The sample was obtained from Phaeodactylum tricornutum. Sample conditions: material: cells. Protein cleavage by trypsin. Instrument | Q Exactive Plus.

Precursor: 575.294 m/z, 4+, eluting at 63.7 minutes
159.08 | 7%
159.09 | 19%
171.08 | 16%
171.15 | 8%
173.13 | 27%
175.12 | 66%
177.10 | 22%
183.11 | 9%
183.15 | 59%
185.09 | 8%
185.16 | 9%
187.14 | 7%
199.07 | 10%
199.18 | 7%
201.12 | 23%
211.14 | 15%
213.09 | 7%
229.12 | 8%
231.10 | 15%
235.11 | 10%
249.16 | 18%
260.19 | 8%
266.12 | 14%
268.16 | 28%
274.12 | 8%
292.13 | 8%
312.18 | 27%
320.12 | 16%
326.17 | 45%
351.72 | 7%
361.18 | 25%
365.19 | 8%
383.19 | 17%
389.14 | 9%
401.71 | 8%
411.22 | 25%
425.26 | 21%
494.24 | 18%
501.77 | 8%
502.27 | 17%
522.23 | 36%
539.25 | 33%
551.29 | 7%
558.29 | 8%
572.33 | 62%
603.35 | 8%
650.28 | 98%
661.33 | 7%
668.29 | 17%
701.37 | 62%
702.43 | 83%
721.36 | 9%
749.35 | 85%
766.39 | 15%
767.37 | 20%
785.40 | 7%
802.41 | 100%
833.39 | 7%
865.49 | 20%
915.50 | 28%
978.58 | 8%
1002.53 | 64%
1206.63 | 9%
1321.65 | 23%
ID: ESSVHQVPLDGFSLTEFLHR
Reliability: 99%
Molecular formula: C103H156N28O32; Monoisotopic mass: 2297.1440 Da; Intensity explained: 71%; Bond coverage: 12 of 19; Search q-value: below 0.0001; Precursor neutral mass: 2297.147 Da; Residues whose order the peaks leave open: E1-Q6, P8-L9, G11-F12
Fragment assignments: {"175.12": "y1", "312.18": "y2", "425.26": "y3", "572.33": "y4", "701.37": "y5", "802.41": "y6", "401.71": "y6++", "915.50": "y7", "1002.53": "y8", "501.77": "y8++", "1206.63": "y10", "1321.65": "y11", "661.33": "y11++", "766.39": "y13++", "668.29": "b6", "767.37": "b7", "785.40": "y6-NH3", "199.07": "b2-H2O", "522.23": "b5-H2O", "650.28": "b6-H2O", "749.35": "b7-H2O", "173.13": "int SL-CO", "183.11": "int SL-H2O", "183.15": "int PL-CO", "201.12": "int SL", "211.14": "int PL", "213.09": "int TE-H2O", "229.12": "int LD", "231.10": "int TE", "235.11": "int FS", "266.12": "int HQ", "274.12": "int GFS-H2O", "292.13": "int GFS", "320.12": "int DGF", "326.17": "int PLD", "365.19": "int VHQ", "383.19": "int PLDG"}